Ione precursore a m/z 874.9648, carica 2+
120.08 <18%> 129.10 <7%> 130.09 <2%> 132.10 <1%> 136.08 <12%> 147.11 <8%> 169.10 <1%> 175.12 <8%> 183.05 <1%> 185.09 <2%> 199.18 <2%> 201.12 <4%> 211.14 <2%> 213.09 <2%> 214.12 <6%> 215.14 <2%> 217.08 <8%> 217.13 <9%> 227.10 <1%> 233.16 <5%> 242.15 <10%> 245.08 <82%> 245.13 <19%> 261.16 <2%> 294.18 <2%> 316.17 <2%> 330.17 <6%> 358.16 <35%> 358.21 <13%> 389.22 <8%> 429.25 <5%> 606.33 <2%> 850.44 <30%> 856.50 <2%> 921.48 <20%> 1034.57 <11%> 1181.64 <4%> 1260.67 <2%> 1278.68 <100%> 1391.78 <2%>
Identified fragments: {"y1": 175.12, "y6": 606.33, "y8": 850.44, "y9": 921.48, "y10": 1034.57, "y11": 1181.64, "y12": 1278.68, "y13": 1391.78, "b2": 245.08, "b3": 358.16, "y12-H2O": 1260.67, "a2": 217.08, "a3": 330.17, "int AP": 169.10, "int IP": 211.14, "int PF-CO": 217.13, "int FL-CO": 233.16, "int PF": 245.13, "int FL": 261.16, "int APF": 316.17, "int IPF": 358.21, "int PFLA": 429.25, "F immonium": 120.08}
Suggested sequence: DEIIPFLAPFAVSSSR, very high
Formula: C81H125N19O24 | Calculated monoisotopic mass: 1747.9145 Da | Matched intensity: 84% | Order not shown by the fragments: D1-E2, P9-F10, A11-S15

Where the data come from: The study covers Spodoptera frugiperda and Trichoplusia ni. Sample details: strain: Sf21; material: cells; extract: tryptic peptides, high pH reversed-phase prefractionated; method: MaxQuant Andromeda peak list, HCD FTMS. Digestion: trypsin. Fragments with a clear isotope pattern were recalculated as singly charged ions.